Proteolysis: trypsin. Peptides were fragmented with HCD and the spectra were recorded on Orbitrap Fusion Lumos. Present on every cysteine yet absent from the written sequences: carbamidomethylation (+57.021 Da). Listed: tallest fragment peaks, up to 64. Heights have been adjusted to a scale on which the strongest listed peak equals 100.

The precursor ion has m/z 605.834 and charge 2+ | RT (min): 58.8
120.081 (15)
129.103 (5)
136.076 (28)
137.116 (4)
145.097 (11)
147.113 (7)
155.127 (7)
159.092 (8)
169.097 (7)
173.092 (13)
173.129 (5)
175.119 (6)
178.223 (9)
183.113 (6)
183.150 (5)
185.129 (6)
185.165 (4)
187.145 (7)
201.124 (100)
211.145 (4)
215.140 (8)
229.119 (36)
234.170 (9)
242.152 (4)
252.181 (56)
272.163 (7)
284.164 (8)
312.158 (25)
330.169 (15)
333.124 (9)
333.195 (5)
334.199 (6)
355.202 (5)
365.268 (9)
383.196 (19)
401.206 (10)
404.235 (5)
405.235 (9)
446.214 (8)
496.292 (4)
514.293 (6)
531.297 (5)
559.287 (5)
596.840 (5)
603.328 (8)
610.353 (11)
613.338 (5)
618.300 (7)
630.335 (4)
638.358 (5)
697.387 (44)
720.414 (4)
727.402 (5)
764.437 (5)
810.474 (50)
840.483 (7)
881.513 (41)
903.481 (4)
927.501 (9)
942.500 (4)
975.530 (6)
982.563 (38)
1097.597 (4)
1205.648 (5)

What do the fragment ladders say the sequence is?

The precursor at m/z 605.834 with charge 2+ has a neutral mass of 1209.653 Da.

y ladder (C-terminus first), start = water + proton (19.018):
y1 155.127: +136.109 = K(+8.01)
y2 252.181: +97.054 = P
y3 365.268: +113.087 = L/I
y5 610.353: +245.085 = a gap consistent with M + N
y6 697.387: +87.034 = S
y7 810.474: +113.087 = L/I
y8 881.513: +71.039 = A
y9 982.563: +101.050 = T
Gap between the last y ion and the whole peptide (MH+): 228.10 = a gap consistent with D + L/I, or E + V, or M + P, or N + N

The b-ion series, read from the N-terminus, with a start of 1.007 (one proton):
b2 229.119: +228.112 = a gap consistent with D + L/I, or E + V, or M + P
b3 330.169: +101.050 = T
b4 401.206: +71.037 = A
b5 514.293: +113.087 = L/I

Combined: (228.112 Da)TALS(245.085 Da)LPK(+8). These steps give only the mass of each gap. Read L as L or I.

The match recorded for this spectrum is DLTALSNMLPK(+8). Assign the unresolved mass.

DL accounts for the 228.112 gap (calc. 228.111).
NM accounts for the 245.085 gap (calc. 245.083).
The peptide's calculated mass is 1209.652 Da.

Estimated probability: 99%
Ion assignments:
ion	m/z
y(1)+	155.127
y(2)+	252.181
y(3)+	365.268
y(5)+	610.353
y(6)+	697.387
y(7)+	810.474
y(8)+	881.513
y(9)+	982.563
b(2)+	229.119
b(3)+	330.169
b(4)+	401.206
b(5)+	514.293
y(2)-H2O+	234.170
b(3)-H2O+	312.158
b(4)-H2O+	383.196
a(2)+	201.124
p-H2O++	596.840
internal TA-CO	145.097
internal TA	173.092
internal LP-CO	183.150
internal AL	185.129
internal LT-CO	187.145
internal LP	211.145
internal LT	215.140
internal ALS	272.163
internal SNM	333.124
internal LSNM	446.214